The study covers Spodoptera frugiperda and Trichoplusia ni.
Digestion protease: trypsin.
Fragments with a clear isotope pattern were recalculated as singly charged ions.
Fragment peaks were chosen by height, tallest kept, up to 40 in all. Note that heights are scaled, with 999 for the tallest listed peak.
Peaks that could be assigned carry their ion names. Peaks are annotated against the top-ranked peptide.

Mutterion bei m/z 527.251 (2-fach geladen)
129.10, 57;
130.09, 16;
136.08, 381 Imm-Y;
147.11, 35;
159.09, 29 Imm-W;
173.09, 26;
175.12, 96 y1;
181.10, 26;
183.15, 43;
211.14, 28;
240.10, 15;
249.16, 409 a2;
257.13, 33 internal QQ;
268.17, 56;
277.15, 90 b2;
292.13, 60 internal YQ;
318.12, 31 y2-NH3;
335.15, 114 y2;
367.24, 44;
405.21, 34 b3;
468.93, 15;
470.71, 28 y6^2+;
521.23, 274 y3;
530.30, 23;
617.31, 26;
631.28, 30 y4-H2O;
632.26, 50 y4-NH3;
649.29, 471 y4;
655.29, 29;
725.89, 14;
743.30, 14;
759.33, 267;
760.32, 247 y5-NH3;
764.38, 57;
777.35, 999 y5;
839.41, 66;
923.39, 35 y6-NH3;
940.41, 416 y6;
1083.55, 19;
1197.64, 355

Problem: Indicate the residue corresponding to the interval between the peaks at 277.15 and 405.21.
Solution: The gap is 128.06, which matches glutamine (Q), residue mass 128.06.

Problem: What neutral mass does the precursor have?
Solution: 1052.487 Da, where the mass equals 2 times (m/z − 1.00728).

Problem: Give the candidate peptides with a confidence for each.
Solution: LYQQWC(+57.02)R (very high, 99%)

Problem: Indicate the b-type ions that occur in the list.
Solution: b2 and b3.

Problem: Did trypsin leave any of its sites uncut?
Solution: None were missed.

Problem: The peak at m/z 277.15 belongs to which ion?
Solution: The peak at m/z 277.15 is b2: the first 2 residues (LY), charge 1+.

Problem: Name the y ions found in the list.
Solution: y1, y2, y3, y4, y5 and y6.